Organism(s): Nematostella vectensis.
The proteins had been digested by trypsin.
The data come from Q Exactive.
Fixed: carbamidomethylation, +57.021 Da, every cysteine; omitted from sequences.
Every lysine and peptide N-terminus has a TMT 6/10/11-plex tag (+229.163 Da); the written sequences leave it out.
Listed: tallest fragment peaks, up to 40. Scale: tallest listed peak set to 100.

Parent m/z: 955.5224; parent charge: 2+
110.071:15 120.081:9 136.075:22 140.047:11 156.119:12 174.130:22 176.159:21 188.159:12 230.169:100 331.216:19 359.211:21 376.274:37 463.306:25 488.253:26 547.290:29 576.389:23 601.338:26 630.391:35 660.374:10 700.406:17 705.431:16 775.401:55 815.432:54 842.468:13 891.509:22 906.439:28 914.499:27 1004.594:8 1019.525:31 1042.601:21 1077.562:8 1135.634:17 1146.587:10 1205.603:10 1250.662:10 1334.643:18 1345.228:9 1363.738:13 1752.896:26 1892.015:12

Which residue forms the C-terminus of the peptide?
K, that is, lysine.

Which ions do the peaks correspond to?
- y1 +K, 376.274
- y2 +S, 463.306
- y3 +L, 576.389
- y4 +E, 705.431
- y5 +W, 891.509
- y6 +L, 1004.594
- y7 +M, 1135.634
- y8 +D, 1250.662
- y9 +I, 1363.738
- b1 +T, 331.216
- b3 +SE, 547.290
- b4 +I, 660.374
- b5 +D, 775.401
- b6 +M, 906.439
- b7 +L, 1019.525
- b8 +W, 1205.603
- b9 +E, 1334.643
- whole tag, 230.169

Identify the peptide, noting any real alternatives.
TSEIDMLWELSK (prob. 99%)

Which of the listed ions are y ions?
y1, y2, y3, y4, y5, y6, y7, y8 and y9.

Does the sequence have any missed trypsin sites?
None were missed.

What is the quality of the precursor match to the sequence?
+1.6 ppm, based on a calculated m/z of 955.5209.